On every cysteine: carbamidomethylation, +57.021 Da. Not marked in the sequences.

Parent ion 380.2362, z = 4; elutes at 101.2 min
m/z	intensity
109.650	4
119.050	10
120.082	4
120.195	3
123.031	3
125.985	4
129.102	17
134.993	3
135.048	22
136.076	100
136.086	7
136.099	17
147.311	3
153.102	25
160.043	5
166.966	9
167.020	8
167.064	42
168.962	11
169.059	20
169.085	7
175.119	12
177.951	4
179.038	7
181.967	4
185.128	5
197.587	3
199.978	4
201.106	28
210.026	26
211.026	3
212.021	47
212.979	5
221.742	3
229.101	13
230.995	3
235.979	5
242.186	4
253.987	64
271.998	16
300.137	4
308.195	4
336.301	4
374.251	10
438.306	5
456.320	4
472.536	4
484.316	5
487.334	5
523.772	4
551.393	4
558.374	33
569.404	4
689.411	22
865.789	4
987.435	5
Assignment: LKLLTYPMALAKR
ID confidence: probable
Modifications: none
Chemical formula: C71H124N18O16S
Precursor error: -0.4 ppm
Explained intensity: 29%
Bond coverage: 7 of 12
Protein match: Uncharacterized protein (LtaPh_1503300, A0A640KHI2)
Residues: 25-37
Protein's organism: Leishmania tarentolae
Assignments:
175.119,y1 +R
374.251,y3 +AK
487.334,y4 +L
558.374,y5 +A
689.411,y6 +M
242.186,b2 +LK
569.404,b5 +LLT
551.393,b5-H2O
300.137,internal PMA
456.320,internal KLLT
136.076,imm. Y

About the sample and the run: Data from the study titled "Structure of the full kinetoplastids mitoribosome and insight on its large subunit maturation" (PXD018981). The study covers Leishmania tarentolae and Trypanosoma cruzi cruzi. Proteins were digested with trypsin. The instrument in this experiment was Q Exactive; ions were fragmented by HCD.